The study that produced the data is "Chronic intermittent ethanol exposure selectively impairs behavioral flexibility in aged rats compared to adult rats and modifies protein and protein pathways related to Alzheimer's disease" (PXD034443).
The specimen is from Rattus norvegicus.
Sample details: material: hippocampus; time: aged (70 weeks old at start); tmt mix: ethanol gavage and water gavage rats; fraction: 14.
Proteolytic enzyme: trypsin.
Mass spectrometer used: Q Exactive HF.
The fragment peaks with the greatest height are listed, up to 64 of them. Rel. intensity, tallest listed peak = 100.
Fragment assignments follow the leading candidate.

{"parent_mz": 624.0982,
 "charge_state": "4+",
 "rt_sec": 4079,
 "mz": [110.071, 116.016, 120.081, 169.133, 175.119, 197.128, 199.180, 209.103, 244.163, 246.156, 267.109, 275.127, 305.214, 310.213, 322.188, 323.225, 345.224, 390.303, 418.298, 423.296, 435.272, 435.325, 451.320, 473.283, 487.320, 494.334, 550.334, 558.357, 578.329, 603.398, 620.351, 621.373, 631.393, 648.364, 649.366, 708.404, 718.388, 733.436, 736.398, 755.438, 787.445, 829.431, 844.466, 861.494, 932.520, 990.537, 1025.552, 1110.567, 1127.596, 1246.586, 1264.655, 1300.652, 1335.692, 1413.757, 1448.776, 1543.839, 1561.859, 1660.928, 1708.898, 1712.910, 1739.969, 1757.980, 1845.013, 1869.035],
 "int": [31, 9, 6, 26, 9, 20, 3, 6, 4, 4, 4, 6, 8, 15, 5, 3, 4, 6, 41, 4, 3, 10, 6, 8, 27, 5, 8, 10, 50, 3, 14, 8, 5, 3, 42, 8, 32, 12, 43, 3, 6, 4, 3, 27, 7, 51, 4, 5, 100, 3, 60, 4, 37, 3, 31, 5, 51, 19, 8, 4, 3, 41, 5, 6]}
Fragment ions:
110.071  H immonium
120.081  F immonium
169.133  internal-PV-CO
175.119  y_1
197.128  internal-PV
209.103  internal-AH
246.156  y_2
267.109  internal-HE
275.127  internal-HH
305.214  whole tag
310.213  internal-PVL
322.188  internal-LAH
345.224  y_3
390.303  a_1
418.298  b_1
423.296  internal-PVLL
435.272  internal-LLAH
473.283  y_4
494.334  internal-PVLLA
550.334  a_2
578.329  b_2
620.351  y_5
621.373  a_3
631.393  internal-PVLLAH
649.366  b_3
708.404  a_4
718.388  b_4-H2O
733.436  y_6
736.398  b_4
844.466  y_7-NH3
861.494  y_7
932.520  b_6
990.537  y_8
1110.567  y_9-NH3
1127.596  y_9
1264.655  y_10
1335.692  y_11
1448.776  y_12
1543.839  y_13-H2O
1561.859  y_13
1660.928  y_14
1739.969  y_15-H2O
1757.980  y_15
1845.013  y_16
ID: (tmtpro)-LC(cam)ASPVLLAHHEQLFQVAR
Match confidence: near certain, 99%
Runners-up: none
Theoretical neutral mass: 2492.3647 Da
Precursor mass error: -0.4 ppm
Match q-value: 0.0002
Protein's organism: Rattus norvegicus
Measured neutral mass: 2492.364 Da